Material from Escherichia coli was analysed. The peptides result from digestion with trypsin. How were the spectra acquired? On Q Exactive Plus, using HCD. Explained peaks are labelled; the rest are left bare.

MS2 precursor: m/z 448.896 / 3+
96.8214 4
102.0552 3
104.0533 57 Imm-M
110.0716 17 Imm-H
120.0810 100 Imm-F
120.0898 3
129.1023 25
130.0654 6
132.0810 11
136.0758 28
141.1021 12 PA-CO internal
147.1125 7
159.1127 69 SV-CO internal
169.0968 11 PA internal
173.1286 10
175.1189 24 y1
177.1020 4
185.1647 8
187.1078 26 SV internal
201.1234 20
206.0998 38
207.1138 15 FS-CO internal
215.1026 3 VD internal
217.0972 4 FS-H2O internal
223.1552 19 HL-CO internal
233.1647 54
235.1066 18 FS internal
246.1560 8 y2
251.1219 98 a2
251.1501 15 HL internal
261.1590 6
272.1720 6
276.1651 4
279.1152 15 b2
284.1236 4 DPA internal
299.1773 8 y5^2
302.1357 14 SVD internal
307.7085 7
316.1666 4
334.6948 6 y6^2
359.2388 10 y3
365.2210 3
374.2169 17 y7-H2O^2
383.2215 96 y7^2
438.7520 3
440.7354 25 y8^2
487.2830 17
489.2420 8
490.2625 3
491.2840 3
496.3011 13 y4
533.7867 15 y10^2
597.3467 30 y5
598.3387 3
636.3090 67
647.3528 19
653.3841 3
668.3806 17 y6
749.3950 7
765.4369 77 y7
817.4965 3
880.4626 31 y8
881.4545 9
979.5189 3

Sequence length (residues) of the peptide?
A total of 12 residues.

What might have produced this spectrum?
MFSVDPATHLAR
Confidence: 0.99

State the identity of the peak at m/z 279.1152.
What appears at m/z 279.1152 is b2, namely the first 2 residues (MF), charge 1+.

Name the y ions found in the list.
y1, y2, y3, y4, y5, y6, y7, y8 and y10.

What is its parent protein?
Glucans biosynthesis protein D (mdoD, Q8X9V1), residues 118 to 129.